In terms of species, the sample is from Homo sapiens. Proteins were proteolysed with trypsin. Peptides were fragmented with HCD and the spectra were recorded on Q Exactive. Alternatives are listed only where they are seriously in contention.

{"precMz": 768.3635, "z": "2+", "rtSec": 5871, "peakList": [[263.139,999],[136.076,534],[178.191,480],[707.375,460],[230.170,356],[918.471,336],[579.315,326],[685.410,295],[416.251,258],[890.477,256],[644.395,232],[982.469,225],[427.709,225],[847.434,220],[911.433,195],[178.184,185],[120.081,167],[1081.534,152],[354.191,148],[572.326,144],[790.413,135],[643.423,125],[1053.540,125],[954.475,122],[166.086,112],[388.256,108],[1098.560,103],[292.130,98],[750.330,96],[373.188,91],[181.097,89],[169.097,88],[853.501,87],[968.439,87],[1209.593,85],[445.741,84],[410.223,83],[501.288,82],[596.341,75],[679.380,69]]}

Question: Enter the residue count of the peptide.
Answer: Residues: 10.

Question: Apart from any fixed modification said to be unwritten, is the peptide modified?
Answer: Yes. Modification(s): a TMT 6/10/11-plex tag on the N-terminus and oxidation on M4.

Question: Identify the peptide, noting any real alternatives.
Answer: [+229.1629]-WYQM[+15.9949]GAYQPF - near certain

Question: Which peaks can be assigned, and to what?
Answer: 120.081 -> immonium F; 136.076 -> immonium Y; 166.086 -> y1; 230.170 -> intact tag; 263.139 -> y2; 292.130 -> internal YQ; 373.188 -> y3-H2O; 388.256 -> a1; 416.251 -> b1; 579.315 -> b2; 679.380 -> a3; 707.375 -> b3; 790.413 -> b4-CH4SO; 847.434 -> b5-CH4SO; 911.433 -> b5; 918.471 -> b6-CH4SO; 954.475 -> a6; 982.469 -> b6; 1081.534 -> b7-CH4SO; 1209.593 -> b8-CH4SO

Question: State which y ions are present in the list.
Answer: y1 and y2.

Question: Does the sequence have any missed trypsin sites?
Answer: Missed sites: 0.

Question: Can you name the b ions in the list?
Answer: b1, b2, b3, b5 and b6.

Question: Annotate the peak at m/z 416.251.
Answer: m/z 416.251, ion b1, the first residue (W), charge 1+.